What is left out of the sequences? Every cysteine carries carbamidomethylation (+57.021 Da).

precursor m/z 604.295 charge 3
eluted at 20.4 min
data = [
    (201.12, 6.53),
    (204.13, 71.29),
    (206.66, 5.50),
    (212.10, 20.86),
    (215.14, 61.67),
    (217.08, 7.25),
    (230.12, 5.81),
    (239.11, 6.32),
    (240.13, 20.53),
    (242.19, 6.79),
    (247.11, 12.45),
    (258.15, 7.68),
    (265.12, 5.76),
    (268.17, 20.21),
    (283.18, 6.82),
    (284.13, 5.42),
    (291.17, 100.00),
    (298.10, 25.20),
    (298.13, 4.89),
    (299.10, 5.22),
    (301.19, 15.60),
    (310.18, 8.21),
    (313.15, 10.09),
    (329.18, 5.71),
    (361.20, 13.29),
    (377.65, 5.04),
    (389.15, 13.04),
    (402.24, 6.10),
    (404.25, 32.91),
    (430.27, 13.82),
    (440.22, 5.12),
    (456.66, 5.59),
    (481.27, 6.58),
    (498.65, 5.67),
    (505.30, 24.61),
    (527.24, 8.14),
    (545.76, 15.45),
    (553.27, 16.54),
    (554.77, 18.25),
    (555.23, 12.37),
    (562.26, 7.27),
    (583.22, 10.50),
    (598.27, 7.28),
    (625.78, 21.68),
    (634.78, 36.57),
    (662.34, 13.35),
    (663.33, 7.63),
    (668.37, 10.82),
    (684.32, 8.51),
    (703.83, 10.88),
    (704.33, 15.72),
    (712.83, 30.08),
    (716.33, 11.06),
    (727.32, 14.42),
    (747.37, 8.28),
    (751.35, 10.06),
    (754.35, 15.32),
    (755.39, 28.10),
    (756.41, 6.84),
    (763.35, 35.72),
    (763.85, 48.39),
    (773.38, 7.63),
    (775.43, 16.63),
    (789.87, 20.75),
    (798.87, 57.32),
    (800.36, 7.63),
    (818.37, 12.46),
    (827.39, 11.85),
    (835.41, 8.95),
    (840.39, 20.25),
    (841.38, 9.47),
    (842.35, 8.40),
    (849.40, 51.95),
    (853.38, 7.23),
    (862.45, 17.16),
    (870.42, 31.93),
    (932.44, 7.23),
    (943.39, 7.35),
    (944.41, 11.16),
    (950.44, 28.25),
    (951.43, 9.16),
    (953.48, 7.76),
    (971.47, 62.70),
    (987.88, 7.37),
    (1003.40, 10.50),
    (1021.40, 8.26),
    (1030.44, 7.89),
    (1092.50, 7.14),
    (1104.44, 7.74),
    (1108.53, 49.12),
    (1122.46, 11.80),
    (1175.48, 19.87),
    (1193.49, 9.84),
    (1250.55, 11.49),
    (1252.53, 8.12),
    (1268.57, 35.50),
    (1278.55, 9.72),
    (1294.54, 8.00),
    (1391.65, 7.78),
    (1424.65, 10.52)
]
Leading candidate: ITATGVCHTDSYTLSGK - 99%
Modifications: only the fixed ones
Share of listed intensity explained: 66%
Backbone bonds with an ion: 15 of 16
Protein match: S-(hydroxymethyl)glutathione dehydrogenase (LOC113521199, A0A6J1X781)
Location: 41-57
Protein's organism: Galleria mellonella
Measured neutral mass: 1809.863 Da
Residues whose order the peaks leave open: G16-K17
Peaks accounted for: int. LS 201.12, y2 204.13, int. ATG-H2O 212.10, b2 215.14, int. TD 217.08, int. ATG 230.12, int. HT 239.11, int. TGV-H2O 240.13, int. YT-H2O 247.11, int. TGV 258.15, int. YT 265.12, b3-H2O 268.17, y3 291.17, int. CH 298.10, int. ATGV 329.18, y4 404.25, y5 505.30, y10-H2O++ 545.76, y10++ 554.77, y11-H2O++ 625.78, y11++ 634.78, y6 668.37, y12++ 684.32, y13-H2O++ 703.83, y13-H2O++ isotope 704.33, y13++ 712.83, y14-H2O++ 754.35, y7 755.39, y14++ 763.35, y14++ isotope 763.85, y15-H2O++ 789.87, y15++ 798.87, b8 840.39, y16++ 849.40, y8-NH3 853.38, y8 870.42, y9-H2O 953.48, y9 971.47, y10 1108.53, y11-H2O 1250.55, y11 1268.57, y13 1424.65

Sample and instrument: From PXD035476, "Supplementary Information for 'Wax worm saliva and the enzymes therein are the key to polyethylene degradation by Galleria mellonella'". The origin of the sample is Galleria mellonella. Experimental condition: material: saliva; time: larva; medium: beeswax. Digestion of the proteins employed trypsin. MS instrument: Q Exactive HF.